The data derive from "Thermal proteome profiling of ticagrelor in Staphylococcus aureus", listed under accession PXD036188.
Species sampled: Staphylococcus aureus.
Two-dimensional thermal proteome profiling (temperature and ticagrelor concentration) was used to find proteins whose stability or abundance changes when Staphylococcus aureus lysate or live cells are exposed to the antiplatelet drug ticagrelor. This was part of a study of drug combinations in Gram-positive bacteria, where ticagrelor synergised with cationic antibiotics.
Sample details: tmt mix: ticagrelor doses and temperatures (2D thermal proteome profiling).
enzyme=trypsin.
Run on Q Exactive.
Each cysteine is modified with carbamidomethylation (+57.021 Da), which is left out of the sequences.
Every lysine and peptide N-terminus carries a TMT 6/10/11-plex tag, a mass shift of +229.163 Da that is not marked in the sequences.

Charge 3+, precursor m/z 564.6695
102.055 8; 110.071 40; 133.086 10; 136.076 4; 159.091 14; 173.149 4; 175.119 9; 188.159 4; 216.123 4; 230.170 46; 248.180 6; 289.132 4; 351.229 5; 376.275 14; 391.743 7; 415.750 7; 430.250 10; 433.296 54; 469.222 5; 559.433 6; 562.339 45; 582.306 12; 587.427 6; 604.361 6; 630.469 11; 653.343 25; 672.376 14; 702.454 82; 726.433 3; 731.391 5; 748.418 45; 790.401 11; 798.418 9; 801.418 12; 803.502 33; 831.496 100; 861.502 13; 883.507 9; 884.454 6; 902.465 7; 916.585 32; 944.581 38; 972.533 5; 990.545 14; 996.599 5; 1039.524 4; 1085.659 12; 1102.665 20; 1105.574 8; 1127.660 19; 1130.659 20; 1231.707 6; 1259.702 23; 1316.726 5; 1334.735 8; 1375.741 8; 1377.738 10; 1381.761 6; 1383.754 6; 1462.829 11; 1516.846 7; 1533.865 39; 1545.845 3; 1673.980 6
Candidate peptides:
#1 KDEIWEGK, secure
Modifications: only the fixed ones; Formula: C69[13C]12H129N14[15N]3O21; Calculated mass: 1690.9863 Da; Cleavages seen: 7 of 7; Source protein: Aerobic glycerol-3-phosphate dehydrogenase (glpD, Q99UH2); Residues: 358-365; Measured neutral mass: 1690.987 Da
Assignments: 376.275 -> y_1, 433.296 -> y_2, 562.339 -> y_3, 748.418 -> y_4, 861.502 -> y_5, 990.545 -> y_6, 1105.574 -> y_7, 587.427 -> b_1, 702.454 -> b_2, 831.496 -> b_3, 944.581 -> b_4, 1130.659 -> b_5, 1259.702 -> b_6, 1316.726 -> b_7, 731.391 -> y_4-NH3, 972.533 -> y_6-H2O, 559.433 -> a_1, 803.502 -> a_3, 916.585 -> a_4, 1102.665 -> a_5, 1231.707 -> a_6, 102.055 -> Imm-E, 159.091 -> Imm-W, 230.170 -> whole tag